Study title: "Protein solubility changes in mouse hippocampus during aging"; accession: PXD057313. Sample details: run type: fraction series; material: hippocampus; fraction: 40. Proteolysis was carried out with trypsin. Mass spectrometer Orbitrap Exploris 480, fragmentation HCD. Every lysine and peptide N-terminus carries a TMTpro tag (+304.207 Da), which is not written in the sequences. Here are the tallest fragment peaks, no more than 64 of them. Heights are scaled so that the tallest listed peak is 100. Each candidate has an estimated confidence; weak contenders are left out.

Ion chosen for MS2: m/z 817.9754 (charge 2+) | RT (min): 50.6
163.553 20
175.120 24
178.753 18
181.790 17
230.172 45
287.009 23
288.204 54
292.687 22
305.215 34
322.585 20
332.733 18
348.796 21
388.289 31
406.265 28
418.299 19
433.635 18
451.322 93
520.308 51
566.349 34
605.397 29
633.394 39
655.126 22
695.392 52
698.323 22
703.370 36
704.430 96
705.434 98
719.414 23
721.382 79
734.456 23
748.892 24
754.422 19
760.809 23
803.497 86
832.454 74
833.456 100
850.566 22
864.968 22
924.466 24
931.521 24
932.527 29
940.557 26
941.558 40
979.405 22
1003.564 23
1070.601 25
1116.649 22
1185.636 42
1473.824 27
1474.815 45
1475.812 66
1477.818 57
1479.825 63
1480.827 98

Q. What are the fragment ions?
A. 451.322 [y(1)]; 566.349 [y(2)]; 695.392 [y(3)]; 832.454 [y(4)]; 931.521 [y(5)]; 406.265 [b(1)]; 520.308 [b(2)]; 633.394 [b(3)]; 704.430 [b(4)]; 803.497 [b(5)]; 940.557 [b(6)]; 605.397 [a(3)]; 305.215 [intact tag]

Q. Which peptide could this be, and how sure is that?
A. TNLAVHEDK - 0.99

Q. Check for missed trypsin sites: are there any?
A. None.